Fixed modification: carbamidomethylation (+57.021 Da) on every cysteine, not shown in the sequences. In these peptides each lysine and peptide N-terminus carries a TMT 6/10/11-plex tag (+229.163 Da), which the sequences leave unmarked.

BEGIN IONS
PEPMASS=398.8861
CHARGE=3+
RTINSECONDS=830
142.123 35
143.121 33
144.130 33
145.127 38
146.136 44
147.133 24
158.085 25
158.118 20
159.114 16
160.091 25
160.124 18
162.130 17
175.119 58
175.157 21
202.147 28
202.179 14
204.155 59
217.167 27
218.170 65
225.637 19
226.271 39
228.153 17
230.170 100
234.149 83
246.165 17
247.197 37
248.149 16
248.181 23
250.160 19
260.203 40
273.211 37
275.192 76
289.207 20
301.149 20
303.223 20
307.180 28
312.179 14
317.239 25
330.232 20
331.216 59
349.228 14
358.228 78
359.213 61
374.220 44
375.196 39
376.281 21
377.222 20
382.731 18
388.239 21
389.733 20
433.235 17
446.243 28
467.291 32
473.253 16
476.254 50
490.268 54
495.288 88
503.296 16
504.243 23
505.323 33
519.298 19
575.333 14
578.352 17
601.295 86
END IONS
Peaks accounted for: {"y1": 175.12, "y3": 375.20, "y4": 504.24, "y5": 601.30, "y5^2": 301.15, "b1": 358.23, "b2": 495.29, "b2^2": 248.15, "b6^2": 446.24, "a1": 330.23, "a2": 467.29, "cleaved tag": 230.17}
Best candidate: QHVPEAER (0.99)
Modifications: only the fixed ones
Calculated mass: 1193.6356 Da
Backbone bonds with an ion: 7 of 7
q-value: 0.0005
Species: Homo sapiens
Precursor neutral mass: 1193.636 Da

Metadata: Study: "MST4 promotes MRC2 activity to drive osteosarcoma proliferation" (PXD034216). Taxon: Homo sapiens. Sample details: strain: SaOS-2; material: osteosarcoma cells; tmt mix: MST4 overexpression and empty vector control, three replicates each. The enzyme used for digestion was trypsin. The instrument in this experiment was Orbitrap Fusion; ions were fragmented by HCD.